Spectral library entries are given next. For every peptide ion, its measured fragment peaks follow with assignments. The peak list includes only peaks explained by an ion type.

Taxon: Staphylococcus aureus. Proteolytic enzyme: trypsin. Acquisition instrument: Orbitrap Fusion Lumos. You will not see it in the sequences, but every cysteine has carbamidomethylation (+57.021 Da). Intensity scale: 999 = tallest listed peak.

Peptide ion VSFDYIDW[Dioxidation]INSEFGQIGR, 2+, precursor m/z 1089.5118
120.080 91 imm F
136.075 97 imm Y
175.118 40 y1
187.107 52 b2
232.140 100 y2
235.107 44 int SF
249.159 32 int YI-CO
251.101 40 int DY-CO
263.101 50 int FD
277.153 32 int YI
279.097 72 int DY
316.165 31 b3-H2O
345.224 55 y3
350.134 176 int SFD
392.182 66 int DYI
426.165 46 int FDY
447.185 74 int IDW[Dioxidation]
449.202 68 b4
513.199 68 int SFDY
530.304 126 y5
584.274 48 a5
612.270 40 b5
677.371 153 y6
806.418 63 y7
893.443 197 y8
990.464 110 y9-NH3
1007.488 505 y9
1120.573 214 y10
1321.617 259 y11-NH3
1338.642 340 y11
1435.657 50 y12-H2O
1436.643 85 y12-NH3
1453.670 999 y12
1549.728 32 y13-NH3
1566.754 543 y13
1729.818 192 y14
1844.825 134 y15
Assignment confidence: 90%

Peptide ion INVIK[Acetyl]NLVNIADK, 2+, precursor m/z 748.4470
126.092 97 imm K(ac)-NH3
211.108 100 b2-NH3
214.119 121 int NV
228.135 999 b2
262.142 84 y2
285.156 92 int K[Acetyl]N
310.179 90 b3-NH3
327.204 629 b3
333.180 214 y3
398.243 132 int IK[Acetyl]N
543.280 106 y5-NH3
560.307 401 y5
659.378 234 y6
724.443 191 b6
772.454 209 y7
837.536 134 b7
886.507 592 y8
1056.614 976 y9
1169.695 714 y10
Assignment confidence: 90%

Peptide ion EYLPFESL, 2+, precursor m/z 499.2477
120.080 459 imm F
132.102 862 y1
136.075 287 imm Y
219.134 999 y2
265.116 503 a2
293.113 440 b2
374.171 823 int PFE
592.297 502 y5
Assignment confidence: 99%